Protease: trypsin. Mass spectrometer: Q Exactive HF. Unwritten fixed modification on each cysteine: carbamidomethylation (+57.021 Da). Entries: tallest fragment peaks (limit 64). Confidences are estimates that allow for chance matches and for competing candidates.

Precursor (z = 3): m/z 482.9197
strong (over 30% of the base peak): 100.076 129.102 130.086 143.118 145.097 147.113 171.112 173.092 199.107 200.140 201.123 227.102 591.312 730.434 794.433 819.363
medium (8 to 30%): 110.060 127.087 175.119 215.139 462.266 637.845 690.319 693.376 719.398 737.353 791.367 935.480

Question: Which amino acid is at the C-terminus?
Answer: Arginine [R].

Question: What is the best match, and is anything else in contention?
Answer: {"ATPELSEKESLSR": "99%"}

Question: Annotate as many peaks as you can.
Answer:
  145.097 a2
  173.092 b2
  175.119 y1
  462.266 y4
  591.312 y5
  719.398 y6
  935.480 y8

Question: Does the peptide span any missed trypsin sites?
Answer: 1 altogether: after K8.

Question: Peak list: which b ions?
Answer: b2.

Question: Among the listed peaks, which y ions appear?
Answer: y1, y4, y5, y6 and y8.